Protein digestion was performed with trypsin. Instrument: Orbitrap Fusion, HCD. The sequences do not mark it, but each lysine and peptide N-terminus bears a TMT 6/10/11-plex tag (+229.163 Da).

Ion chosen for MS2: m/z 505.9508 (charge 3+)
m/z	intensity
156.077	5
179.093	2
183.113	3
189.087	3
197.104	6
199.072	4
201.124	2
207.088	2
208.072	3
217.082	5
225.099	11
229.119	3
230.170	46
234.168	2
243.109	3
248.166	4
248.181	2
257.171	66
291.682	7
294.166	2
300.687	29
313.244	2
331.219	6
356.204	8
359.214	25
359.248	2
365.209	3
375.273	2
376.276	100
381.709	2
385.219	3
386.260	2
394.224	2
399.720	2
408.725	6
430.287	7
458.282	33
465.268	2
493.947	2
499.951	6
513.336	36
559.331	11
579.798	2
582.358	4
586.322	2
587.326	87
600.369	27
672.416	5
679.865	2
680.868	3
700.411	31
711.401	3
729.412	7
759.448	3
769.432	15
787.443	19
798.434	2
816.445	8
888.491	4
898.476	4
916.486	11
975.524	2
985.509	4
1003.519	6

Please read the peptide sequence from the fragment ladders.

Precursor m/z = 505.9508, charge = 3+, neutral mass = 1514.831 Da.

For the y series, read from the C-terminus and start from water plus a proton (19.018):
y1 376.276: +357.258 = K(+229.16)
y2 513.336: +137.060 = H
y3 600.369: +87.033 = S
y4 729.412: +129.043 = E
y5 816.445: +87.033 = S
The gap from the last y ion to the whole peptide (MH+) is 699.39, which corresponds to an unassigned stretch

Beginning at a proton (1.007), read the b ions from the N-terminus:
b1 359.214: +358.207 = E with the terminal +229.16
b2 458.282: +99.068 = V
b3 587.326: +129.044 = E
b4 700.411: +113.085 = L/I
b5 787.443: +87.032 = S
b6 916.486: +129.043 = E
b7 1003.519: +87.033 = S
From the last b ion to the whole peptide (MH+ - H2O): 494.31 = a gap that could be H + K(+229.16)

matched_peptide = EVELSESHK; calculated_mass = 1514.835 Da. The steps do not tell L from I, so the letters chosen there are not shown by the ladders.

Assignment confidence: very high
What each peak is:
mz,ion
183.113,LS-H2O internal
189.087,SE-CO internal
197.104,SH-CO internal
199.072,SE-H2O internal
201.124,LS internal
207.088,SH-H2O internal
217.082,SE internal
225.099,SH internal
229.119,VE internal
230.170,whole tag
257.171,y2(2+)
291.682,y3-H2O(2+)
300.687,y3(2+)
331.219,a1
356.204,y4-H2O(2+)
359.214,b1
359.248,y1-NH3
365.209,y4(2+)
376.276,y1
399.720,y5-H2O(2+)
408.725,y5(2+)
430.287,a2
458.282,b2
465.268,y6(2+)
499.951,prec-H2O(3+)
513.336,y2
559.331,a3
582.358,y3-H2O
587.326,b3
600.369,y3
672.416,a4
700.411,b4
711.401,y4-H2O
729.412,y4
759.448,a5
769.432,b5-H2O
787.443,b5
798.434,y5-H2O
816.445,y5
888.491,a6
898.476,b6-H2O
916.486,b6
975.524,a7
985.509,b7-H2O
1003.519,b7